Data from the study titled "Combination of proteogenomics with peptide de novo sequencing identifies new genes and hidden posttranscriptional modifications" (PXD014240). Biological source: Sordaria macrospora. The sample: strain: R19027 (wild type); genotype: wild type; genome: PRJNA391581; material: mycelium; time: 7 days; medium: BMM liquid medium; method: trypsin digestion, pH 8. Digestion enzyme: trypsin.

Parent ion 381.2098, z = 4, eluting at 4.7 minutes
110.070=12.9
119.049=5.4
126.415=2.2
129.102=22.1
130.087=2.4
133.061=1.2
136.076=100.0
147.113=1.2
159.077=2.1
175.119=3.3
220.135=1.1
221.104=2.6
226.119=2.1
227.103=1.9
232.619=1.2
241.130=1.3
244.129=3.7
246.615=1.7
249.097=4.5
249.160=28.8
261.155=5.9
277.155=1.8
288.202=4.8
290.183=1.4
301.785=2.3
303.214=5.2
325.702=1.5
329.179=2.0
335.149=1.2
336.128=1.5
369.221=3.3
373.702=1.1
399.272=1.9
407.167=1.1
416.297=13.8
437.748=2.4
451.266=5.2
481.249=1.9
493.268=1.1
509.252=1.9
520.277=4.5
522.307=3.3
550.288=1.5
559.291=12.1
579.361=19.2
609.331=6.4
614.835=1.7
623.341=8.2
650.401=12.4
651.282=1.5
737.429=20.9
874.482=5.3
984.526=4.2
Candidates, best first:
1. YIKDQHSAYLRK, 0.99
Theoretical neutral mass: 1520.8100 Da; Intensity explained: 80%; Bond coverage: 10 of 11; Species: Sordaria macrospora
Ions assigned: {"110.070": "imm(H)", "129.102": "y1-H2O", "130.087": "y1-NH3", "136.076": "imm(Y)", "147.113": "y1", "159.077": "int(SA)", "244.129": "int(KD)", "249.160": "a2", "277.155": "b2", "290.183": "y4 2+", "303.214": "y2", "325.702": "y5 2+", "369.221": "y6 2+", "399.272": "y3-NH3", "416.297": "y3", "437.748": "y7 2+", "493.268": "y8-NH3 2+", "520.277": "b4", "550.288": "y9-H2O 2+", "559.291": "y9 2+", "579.361": "y4", "623.341": "y10 2+", "650.401": "y5", "737.429": "y6", "874.482": "y7"}